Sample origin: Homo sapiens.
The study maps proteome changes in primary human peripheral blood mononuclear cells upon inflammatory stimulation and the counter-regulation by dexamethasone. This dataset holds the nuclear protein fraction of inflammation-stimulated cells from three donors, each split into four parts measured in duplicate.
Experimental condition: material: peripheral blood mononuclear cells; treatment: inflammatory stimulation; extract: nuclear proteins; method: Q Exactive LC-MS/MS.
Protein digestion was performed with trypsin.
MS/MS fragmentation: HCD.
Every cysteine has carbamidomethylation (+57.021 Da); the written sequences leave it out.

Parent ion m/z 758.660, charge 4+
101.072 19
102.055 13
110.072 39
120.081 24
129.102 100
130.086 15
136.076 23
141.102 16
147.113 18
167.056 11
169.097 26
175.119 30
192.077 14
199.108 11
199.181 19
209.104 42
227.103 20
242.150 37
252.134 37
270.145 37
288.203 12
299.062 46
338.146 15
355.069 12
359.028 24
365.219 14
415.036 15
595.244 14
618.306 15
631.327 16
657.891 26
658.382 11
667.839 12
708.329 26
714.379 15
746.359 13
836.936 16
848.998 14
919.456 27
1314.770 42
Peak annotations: 129.102 = y1-H2O+, 209.104 = b2+, 1314.770 = y12+, 110.072 = immonium H, 270.145 = int(PAT), 252.134 = int(PAT-H2O), 708.329 = b6+, 657.891 = y12++, 101.072 = immonium Q, 147.113 = y1+, 130.086 = y1-NH3+, 618.306 = b11++, 338.146 = b3+, 848.998 = y16++, 595.244 = b5+, 102.055 = immonium E, 667.839 = b12++
Best match: AHEEQLKEAQAVPATLPELEATKASLKK at M+1
Chance of being right: 0.90
Modifications: none; Elemental formula: C133H224N36O44; Intensity explained: 52%; Protein match: Plectin (PLEC, Q15149); Residues: 1244-1271; Protein's organism: Homo sapiens; Observed mass: 3030.611 Da (M+1 peak); Order not shown by the fragments: A1-H2, E4-Q5, K7-A11, P13-L16, P17-K27